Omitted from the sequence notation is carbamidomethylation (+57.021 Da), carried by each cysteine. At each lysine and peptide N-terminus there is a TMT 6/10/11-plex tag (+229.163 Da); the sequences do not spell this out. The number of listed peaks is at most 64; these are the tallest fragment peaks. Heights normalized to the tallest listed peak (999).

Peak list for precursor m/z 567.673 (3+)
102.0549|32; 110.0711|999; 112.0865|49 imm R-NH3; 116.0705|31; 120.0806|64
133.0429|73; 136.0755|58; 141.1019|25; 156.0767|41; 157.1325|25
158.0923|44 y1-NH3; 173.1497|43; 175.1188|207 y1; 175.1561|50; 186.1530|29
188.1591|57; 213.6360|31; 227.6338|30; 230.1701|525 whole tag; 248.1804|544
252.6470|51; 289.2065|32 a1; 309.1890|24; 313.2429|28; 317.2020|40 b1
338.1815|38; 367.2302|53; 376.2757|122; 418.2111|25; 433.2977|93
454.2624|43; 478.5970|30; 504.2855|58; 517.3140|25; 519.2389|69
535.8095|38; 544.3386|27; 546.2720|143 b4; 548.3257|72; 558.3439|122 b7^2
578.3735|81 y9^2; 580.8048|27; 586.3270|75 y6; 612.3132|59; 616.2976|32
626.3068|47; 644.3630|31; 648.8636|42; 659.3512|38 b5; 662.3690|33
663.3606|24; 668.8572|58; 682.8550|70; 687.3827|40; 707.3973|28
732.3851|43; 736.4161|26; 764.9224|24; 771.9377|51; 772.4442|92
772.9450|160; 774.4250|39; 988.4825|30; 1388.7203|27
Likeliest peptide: SGGDLVKPGGSLR, uncertain; or SGGDLVKPGGSIR, outside chance
Mass alone cannot separate the I and L versions.

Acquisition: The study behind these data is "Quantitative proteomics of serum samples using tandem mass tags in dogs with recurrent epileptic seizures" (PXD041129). organism=Canis lupus. Sample details: material: serum. Proteins were subjected to digestion with trypsin. What were the spectra measured on? Q Exactive.